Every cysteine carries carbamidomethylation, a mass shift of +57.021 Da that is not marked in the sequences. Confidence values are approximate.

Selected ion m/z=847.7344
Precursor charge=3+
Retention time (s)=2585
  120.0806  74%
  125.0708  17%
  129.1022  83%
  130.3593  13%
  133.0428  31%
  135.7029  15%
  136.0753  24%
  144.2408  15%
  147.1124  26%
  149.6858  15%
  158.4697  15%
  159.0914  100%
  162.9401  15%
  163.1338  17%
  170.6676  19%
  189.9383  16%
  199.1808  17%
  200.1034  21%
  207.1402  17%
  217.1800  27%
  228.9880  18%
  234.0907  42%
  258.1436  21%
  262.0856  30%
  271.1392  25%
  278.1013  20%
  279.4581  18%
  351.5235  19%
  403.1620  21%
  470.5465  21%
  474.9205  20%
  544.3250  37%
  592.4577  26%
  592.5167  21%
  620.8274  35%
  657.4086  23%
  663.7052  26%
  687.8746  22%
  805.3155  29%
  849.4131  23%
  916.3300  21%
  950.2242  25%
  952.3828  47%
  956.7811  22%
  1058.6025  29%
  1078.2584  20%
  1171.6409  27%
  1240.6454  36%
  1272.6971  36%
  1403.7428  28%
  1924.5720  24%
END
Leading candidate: CTDSAAQAFWMTNASELLHFLK - fairly confident, 90%
Modifications: only the fixed ones
Elemental formula: C113H169N29O34S2
Precursor mass error: -0.6 ppm
Matched intensity: 46%
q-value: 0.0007
Marked peaks:
- 147.1124: y1
- 544.3250: y4
- 657.4086: y5
- 1171.6409: y10
- 1272.6971: y11
- 1403.7428: y12
- 262.0856: b2
- 805.3155: b8
- 952.3828: b9
- 129.1022: y1-H2O
- 133.0428: a1
- 234.0907: a2
- 271.1392: internal AAQ
- 120.0806: imm F
- 159.0914: imm W

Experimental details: Cleaved with trypsin. What were the spectra measured on? Orbitrap Fusion.